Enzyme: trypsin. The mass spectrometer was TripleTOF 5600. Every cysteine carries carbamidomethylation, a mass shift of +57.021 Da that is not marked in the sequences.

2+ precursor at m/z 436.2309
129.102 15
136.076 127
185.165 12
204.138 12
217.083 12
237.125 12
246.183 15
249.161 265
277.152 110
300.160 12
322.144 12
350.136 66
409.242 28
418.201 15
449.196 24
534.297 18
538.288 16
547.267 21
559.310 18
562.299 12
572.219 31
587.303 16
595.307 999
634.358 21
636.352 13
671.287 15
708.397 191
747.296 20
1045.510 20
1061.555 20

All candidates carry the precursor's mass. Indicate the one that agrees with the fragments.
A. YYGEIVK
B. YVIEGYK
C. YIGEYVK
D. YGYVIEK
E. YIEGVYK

C, sequence YIGEYVK. b and y ion matches: 2 for A, 1 for B, 6 for C, 1 for D and 4 for E.

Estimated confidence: confident
Explained peaks:
mz,ion
246.18,y2 +VK
409.24,y3 +Y
538.29,y4 +E
595.31,y5 +G
708.40,y6 +I
277.15,b2 +YI
129.10,y1-H2O
249.16,a2
350.14,internal-GEY
136.08,imm Y